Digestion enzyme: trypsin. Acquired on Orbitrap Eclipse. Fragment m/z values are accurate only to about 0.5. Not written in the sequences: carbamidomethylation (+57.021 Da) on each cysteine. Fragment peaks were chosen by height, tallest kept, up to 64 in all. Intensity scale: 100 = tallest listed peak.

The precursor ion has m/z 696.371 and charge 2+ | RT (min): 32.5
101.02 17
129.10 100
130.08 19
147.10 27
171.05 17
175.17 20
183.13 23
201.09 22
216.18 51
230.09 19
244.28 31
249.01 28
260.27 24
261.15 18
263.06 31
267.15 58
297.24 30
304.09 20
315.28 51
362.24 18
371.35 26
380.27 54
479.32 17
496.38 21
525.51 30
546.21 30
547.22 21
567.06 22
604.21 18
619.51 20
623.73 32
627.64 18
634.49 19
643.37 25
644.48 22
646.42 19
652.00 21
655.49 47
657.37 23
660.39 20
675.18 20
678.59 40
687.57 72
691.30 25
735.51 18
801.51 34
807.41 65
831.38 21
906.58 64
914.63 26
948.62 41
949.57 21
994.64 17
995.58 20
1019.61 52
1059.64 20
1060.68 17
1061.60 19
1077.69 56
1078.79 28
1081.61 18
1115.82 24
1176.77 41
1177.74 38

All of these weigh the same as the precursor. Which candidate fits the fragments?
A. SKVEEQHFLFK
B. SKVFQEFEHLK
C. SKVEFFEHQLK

C, sequence SKVEFFEHQLK. The number of matched b and y ions is 8 for A, 9 for B and 11 for C.

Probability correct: 99%
Peak annotations: 147.10 is y1 +K | 260.27 is y2 +L | 525.51 is y4 +HQ | 801.51 is y6 +FE | 948.62 is y7 +F | 1077.69 is y8 +E | 1176.77 is y9 +V | 216.18 is b2 +SK | 315.28 is b3 +V | 567.06 is b9^2+ | 129.10 is y1-H2O | 371.35 is y3-NH3 | 1059.64 is y8-H2O | 297.24 is b3-H2O | 687.57 is prec-H2O^2+ | 949.57 is y7 isotope | 1060.68 is y8-H2O isotope | 1078.79 is y8 isotope | 1177.74 is y9 isotope